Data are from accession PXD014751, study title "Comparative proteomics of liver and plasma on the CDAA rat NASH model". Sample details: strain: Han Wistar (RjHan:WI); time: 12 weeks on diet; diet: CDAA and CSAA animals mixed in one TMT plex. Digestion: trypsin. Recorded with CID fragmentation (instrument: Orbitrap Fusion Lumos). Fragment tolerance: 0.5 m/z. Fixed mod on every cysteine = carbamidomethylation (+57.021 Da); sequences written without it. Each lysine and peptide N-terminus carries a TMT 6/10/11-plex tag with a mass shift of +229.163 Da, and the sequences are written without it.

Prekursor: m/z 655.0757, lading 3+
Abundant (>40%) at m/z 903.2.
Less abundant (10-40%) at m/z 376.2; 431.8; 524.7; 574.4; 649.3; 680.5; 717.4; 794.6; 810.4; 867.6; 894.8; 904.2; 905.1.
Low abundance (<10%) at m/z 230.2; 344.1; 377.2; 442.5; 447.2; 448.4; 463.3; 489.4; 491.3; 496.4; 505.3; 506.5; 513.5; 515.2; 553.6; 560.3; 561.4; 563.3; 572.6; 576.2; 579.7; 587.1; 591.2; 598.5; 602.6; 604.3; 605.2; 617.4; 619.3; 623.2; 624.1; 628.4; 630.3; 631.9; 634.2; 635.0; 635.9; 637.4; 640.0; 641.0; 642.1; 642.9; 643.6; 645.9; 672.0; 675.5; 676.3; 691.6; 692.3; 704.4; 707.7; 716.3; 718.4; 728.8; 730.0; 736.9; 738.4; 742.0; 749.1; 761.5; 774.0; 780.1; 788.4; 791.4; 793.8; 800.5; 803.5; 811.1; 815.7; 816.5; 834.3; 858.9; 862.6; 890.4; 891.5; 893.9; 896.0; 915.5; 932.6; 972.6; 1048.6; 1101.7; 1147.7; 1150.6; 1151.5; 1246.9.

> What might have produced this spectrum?
NFILVVGEKEK 0.99

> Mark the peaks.
344.1 (b1), 376.2 (y1), 377.2 (y1 isotope), 431.8 (y3 2+), 463.3 (a2), 491.3 (b2), 505.3 (y2), 524.7 (y5 2+), 574.4 (y6 2+), 604.3 (b3), 605.2 (b3 isotope), 624.1 (y7 2+), 649.3 (precursor-H2O 3+), 680.5 (y8 2+), 717.4 (b4), 718.4 (b4 isotope), 736.9 (y9 2+), 794.6 (b10 2+), 810.4 (y10 2+), 816.5 (b5), 862.6 (y3), 915.5 (b6), 972.6 (b7), 1048.6 (y5), 1101.7 (b8), 1147.7 (y6)

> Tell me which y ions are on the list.
y1, y2, y3, y5, y6, y7, y8, y9 and y10.